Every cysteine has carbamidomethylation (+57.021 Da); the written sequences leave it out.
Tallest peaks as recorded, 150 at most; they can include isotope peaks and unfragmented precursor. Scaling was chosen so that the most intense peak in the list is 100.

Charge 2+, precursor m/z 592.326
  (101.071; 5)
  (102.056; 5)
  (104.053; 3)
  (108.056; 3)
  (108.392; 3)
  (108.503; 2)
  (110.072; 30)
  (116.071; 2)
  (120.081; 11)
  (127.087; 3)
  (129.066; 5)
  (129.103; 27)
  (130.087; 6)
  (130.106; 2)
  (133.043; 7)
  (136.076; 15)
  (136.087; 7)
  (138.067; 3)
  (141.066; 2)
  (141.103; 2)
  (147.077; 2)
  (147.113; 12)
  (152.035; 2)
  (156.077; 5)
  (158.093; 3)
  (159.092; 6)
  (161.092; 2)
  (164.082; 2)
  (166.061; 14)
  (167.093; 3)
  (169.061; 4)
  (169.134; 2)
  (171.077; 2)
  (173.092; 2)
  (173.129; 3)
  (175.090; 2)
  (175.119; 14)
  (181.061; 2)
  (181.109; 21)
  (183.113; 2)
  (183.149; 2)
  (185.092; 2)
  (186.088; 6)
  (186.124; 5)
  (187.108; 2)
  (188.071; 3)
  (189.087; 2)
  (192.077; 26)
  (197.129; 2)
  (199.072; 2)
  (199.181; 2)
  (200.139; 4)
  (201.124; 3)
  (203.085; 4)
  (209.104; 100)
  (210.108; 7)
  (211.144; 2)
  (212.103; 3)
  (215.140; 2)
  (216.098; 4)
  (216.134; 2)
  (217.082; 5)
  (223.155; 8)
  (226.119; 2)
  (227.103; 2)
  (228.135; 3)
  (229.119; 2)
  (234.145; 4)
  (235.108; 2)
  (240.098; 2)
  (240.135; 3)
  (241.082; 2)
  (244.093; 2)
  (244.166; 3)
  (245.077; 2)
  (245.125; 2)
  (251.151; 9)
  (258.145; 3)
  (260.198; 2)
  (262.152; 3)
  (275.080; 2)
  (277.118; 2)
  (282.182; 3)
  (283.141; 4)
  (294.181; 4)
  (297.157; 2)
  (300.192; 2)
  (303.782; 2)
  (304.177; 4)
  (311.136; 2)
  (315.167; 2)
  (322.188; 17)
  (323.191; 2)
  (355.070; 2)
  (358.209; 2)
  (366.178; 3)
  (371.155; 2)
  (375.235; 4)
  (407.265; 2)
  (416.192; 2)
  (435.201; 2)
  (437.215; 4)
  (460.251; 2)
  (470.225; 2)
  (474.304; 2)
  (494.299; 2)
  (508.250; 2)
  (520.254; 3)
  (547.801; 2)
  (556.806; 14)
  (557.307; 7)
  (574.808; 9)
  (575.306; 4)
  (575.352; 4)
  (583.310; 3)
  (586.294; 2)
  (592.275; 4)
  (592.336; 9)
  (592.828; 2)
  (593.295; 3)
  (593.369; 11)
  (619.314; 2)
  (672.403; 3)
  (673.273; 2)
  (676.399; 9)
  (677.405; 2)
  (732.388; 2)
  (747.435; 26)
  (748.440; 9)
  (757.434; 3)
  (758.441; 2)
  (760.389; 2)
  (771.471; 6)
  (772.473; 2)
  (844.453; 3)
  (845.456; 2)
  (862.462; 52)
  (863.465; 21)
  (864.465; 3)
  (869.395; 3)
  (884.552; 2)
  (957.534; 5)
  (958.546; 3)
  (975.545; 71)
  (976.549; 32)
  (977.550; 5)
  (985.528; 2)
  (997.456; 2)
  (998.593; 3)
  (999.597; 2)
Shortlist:
* AHLDATTVLSR (99%)
Modified residues: none; Chemical formula: C50H86N16O17; Monoisotopic mass: 1182.6357 Da; Bond coverage: 10 of 10; Source protein: ATP synthase subunit beta (LOC116305101, A0A6P8IV21); Position in protein: 405-415; Measured neutral mass: 1182.637 Da; Cleavage: one end was not made by the enzyme; Residues whose order the peaks leave open: none
Ions assigned: 209.104 -> b2+ | 975.545 -> y9+ | 862.462 -> y8+ | 976.549 -> y9+ M+1 | 110.072 -> immonium H | 747.435 -> y7+ | 181.109 -> a2+ | 863.465 -> y8+ M+1 | 322.188 -> b3+ | 175.119 -> y1+ | 556.806 -> y10++ | 676.399 -> y6+ | 251.151 -> internal HL | 748.440 -> y7+ M+1 | 223.155 -> internal HL-CO | 210.108 -> b2+ M+1 | 557.307 -> y10++ M+1 | 977.550 -> y9+ M+2 | 957.534 -> y9-H2O+ | 437.215 -> b4+ | 375.235 -> y3+ | 575.352 -> y5+ | 304.177 -> b3-H2O+ | 201.124 -> internal TV | 958.546 -> y9-H2O+ M+1 | 844.453 -> y8-H2O+ | 173.129 -> internal TV-CO | 158.093 -> y1-NH3+ | 864.465 -> y8+ M+2 | 282.182 -> internal VLS-H2O | 366.178 -> internal HLD | 262.152 -> y2+ | 229.119 -> internal LD | 508.250 -> b5+ | 845.456 -> y8-H2O+ M+1 | 474.304 -> y4+ | 358.209 -> y3-NH3+ | 183.113 -> internal TV-H2O | 245.125 -> y2-NH3+ | 173.092 -> internal AT | 300.192 -> internal VLS | 547.801 -> y10-H2O++ | 677.405 -> y6+ M+1 | 323.191 -> b3+ M+1

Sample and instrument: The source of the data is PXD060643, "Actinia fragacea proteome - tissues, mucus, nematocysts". The material is from Actinia fragacea. The sample: extract: SDT buffer protein extract, trypsin digest. The enzyme used for digestion was trypsin. Spectra were acquired by HCD fragmentation; the instrument was Q Exactive HF.